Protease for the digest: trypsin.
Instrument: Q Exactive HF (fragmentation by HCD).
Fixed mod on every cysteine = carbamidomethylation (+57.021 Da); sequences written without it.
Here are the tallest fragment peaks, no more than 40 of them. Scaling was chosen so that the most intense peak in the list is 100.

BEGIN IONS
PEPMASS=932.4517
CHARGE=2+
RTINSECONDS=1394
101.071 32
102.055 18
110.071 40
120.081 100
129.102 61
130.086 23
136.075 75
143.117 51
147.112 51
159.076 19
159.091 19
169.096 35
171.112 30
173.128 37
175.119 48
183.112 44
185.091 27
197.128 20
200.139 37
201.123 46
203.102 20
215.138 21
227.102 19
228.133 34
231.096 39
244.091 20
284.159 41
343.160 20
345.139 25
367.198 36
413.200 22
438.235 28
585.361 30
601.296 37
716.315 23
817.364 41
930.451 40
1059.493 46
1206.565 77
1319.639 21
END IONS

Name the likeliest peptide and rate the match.
VTTENLFELTDYAGYK, probability 99%

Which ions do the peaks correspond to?
F immonium at 120.081, y10 at 1206.565, Y immonium at 136.075, y1-H2O at 129.102, y1 at 147.112, b2 at 201.123, y9 at 1059.493, b2-H2O at 183.112, y7 at 817.364, b3-H2O at 284.159, y8 at 930.451, internal TE at 231.096, y5 at 601.296, a2 at 173.128, internal NL-CO at 200.139, y3 at 367.198, internal NL at 228.133, y4 at 438.235, internal TT-H2O at 185.091, internal TEN at 345.139, y6 at 716.315, y1-NH3 at 130.086, b4-H2O at 413.200, y11 at 1319.639, internal LT at 215.138, internal EN at 244.091, internal TT at 203.102, internal LT-H2O at 197.128, E immonium at 102.055

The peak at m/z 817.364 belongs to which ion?
That's y7 at m/z 817.364, in other words the last 7 residues (TDYAGYK), charge 1+.

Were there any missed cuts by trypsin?
Count: 0.

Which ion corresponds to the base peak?
m/z 120.081 is F immonium: the immonium ion of phenylalanine.